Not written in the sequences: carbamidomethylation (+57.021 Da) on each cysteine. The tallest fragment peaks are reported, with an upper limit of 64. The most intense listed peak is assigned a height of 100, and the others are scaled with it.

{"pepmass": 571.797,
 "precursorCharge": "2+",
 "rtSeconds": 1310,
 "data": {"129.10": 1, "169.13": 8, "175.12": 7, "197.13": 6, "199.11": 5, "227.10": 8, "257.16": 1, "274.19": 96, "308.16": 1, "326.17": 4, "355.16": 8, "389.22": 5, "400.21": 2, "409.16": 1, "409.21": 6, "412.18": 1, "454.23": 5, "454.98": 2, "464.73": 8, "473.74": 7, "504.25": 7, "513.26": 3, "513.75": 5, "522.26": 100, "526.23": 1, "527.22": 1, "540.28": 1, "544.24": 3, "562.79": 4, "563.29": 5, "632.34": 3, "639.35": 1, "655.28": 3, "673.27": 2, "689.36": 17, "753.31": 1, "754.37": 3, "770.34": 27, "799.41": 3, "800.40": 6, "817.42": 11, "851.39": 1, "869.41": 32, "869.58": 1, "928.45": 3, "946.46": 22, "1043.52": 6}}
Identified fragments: y1 at 175.12, y2 at 274.19, y3 at 389.22, y4 at 504.25, y5 at 632.34, y6 at 689.36, y7 at 817.42, y7(2+) at 409.21, y8 at 946.46, y8(2+) at 473.74, y9 at 1043.52, y9(2+) at 522.26, b2 at 197.13, b3 at 326.17, b4 at 454.23, b6 at 639.35, b7 at 754.37, b8 at 869.41, y2-17 at 257.16, y7-18 at 799.41, y7-17 at 800.40, y7-18(2+) at 400.21, y8-18 at 928.45, y8-18(2+) at 464.73, y9-18(2+) at 513.26, y9-17(2+) at 513.75, b3-18 at 308.16, b8-18 at 851.39, a2 at 169.13, prec-18(2+) at 562.79, prec-17(2+) at 563.29, PE-28 internal at 199.11, PE internal at 227.10, PEQ internal at 355.16, PEQG internal at 412.18, PEQGK internal at 540.28
Call: VPEQGKDDVR [confident]
Modifications: none | Monoisotopic mass: 1141.5728 Da | Intensity explained: 90% | Bonds covered: 9 of 9 | Protein match: Putative E3 ubiquitin-protein ligase UBR7 (UBR7, Q8N806) | Organism: Homo sapiens | Neutral mass: 1141.579 Da | Stretches of unproven order: none

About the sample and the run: The sample material stems from Homo sapiens. The experiment used HCD for fragmentation.